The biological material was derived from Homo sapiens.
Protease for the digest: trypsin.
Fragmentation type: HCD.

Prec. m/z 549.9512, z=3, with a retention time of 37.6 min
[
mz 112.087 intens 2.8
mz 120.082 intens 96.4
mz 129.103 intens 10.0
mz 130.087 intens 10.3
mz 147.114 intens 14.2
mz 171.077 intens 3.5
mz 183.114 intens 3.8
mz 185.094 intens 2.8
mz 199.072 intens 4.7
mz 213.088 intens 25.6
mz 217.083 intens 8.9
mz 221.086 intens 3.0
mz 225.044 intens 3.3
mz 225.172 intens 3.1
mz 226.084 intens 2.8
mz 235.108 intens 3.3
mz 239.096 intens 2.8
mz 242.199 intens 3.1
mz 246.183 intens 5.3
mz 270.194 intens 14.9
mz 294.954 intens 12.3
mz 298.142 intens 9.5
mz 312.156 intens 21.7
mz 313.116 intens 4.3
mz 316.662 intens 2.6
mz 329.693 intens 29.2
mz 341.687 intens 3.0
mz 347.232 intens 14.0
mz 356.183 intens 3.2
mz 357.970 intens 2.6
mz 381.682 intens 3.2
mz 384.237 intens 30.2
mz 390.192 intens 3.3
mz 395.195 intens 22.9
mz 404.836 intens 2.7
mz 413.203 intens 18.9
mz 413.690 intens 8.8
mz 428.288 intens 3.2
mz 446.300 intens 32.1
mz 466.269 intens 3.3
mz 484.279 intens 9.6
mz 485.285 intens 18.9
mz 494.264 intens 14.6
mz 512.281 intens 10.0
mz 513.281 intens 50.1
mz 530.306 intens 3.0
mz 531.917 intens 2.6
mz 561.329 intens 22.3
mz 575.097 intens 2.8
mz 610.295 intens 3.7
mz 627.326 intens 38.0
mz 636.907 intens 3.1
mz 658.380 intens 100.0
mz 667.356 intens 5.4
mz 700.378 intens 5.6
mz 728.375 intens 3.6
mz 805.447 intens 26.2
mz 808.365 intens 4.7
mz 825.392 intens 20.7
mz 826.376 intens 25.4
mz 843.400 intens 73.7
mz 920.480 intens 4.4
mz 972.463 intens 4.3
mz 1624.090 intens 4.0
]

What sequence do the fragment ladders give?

The 3+ precursor ion, m/z 549.9512, has neutral mass 1646.832 Da.

Reading the y ions from the C-terminus, with water plus a proton (19.018) as the start:
y1 147.114: +128.096 = K
y2 246.183: +99.069 = V
y3 347.232: +101.049 = T
y4 446.300: +99.068 = V
y5 561.329: +115.029 = D
y6 658.380: +97.051 = P
y7 805.447: +147.067 = F
y8 920.480: +115.033 = D
What is left from the last y ion to MH+: 727.36 = an unassigned stretch

b series | from N-terminus | start H+ (1.007):
b2 270.194: +269.187 = a gap, perhaps L/I + R
b3 384.237: +114.043 = N
b4 513.281: +129.044 = E
b5 627.326: +114.045 = N
b6 728.375: +101.049 = T
b7 843.400: +115.025 = D

Result: {269.187}NENTDFPDVTVK, incomplete where a mass is shown.

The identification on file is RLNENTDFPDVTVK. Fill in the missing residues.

Gap 269.187 -> RL (269.185)
The peptide's calculated mass is 1646.826 Da.

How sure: 99%
Peak labels: immonium R-NH3 (112.087); immonium F (120.082); y1-H2O (129.103); y1-NH3 (130.087); y1 (147.114); int PD-CO (185.094); int TD-H2O (199.072); int PD (213.088); int TD (217.083); a2 (242.199); y2 (246.183); b2 (270.194); int PDV (312.156); y6^2 (329.693); y3 (347.232); b3 (384.237); b7-H2O^2 (413.203); b7-NH3^2 (413.690); y4-H2O (428.288); y4 (446.300); a4 (485.285); b4 (513.281); y5 (561.329); b5-NH3 (610.295); b5 (627.326); y6 (658.380); a6 (700.378); b6 (728.375); y7 (805.447); b7-H2O (825.392); b7-NH3 (826.376); b7 (843.400); y8 (920.480); b8-H2O (972.463)